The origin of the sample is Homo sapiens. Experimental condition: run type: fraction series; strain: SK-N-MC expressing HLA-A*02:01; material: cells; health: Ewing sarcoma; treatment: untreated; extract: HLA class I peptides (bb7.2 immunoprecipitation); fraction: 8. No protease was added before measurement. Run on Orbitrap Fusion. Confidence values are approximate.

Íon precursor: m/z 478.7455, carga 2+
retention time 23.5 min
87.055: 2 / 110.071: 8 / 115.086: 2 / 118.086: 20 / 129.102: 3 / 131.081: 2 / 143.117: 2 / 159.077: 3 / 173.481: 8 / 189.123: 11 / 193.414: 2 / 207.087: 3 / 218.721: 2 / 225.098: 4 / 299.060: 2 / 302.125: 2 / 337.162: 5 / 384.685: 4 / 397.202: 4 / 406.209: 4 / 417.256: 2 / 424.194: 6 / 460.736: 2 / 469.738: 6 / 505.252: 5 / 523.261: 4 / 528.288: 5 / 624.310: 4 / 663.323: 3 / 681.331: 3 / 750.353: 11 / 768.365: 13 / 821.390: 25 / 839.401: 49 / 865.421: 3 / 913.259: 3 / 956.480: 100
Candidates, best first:
- AQHSVTGSAV, 0.99
Modifications: none | Formula: C39H65N13O15 | Calculated monoisotopic mass: 955.4723 Da | Mass error: +4.3 ppm | Cleavages seen: 7 of 9 | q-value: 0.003 | Protein match: Phosphatidylinositol-binding clathrin assembly protein (PICALM, Q13492) | Protein positions: 13-22 | Organism: Homo sapiens | Order not fixed by the main ion series: A1-H3
What each peak is: 118.086 is y_1, 189.123 is y_2, 337.162 is b_3, 424.194 is b_4, 523.261 is b_5, 624.310 is b_6, 681.331 is b_7, 768.365 is b_8, 384.685 is b_8^2, 839.401 is b_9, 505.252 is b_5-18, 663.323 is b_7-18, 750.353 is b_8-18, 821.390 is b_9-18, 469.738 is prec-18^2, 956.480 is prec, 131.081 is internal-TG-28, 159.077 is internal-TG, 207.087 is internal-HS-18, 225.098 is internal-HS, 110.071 is immonium H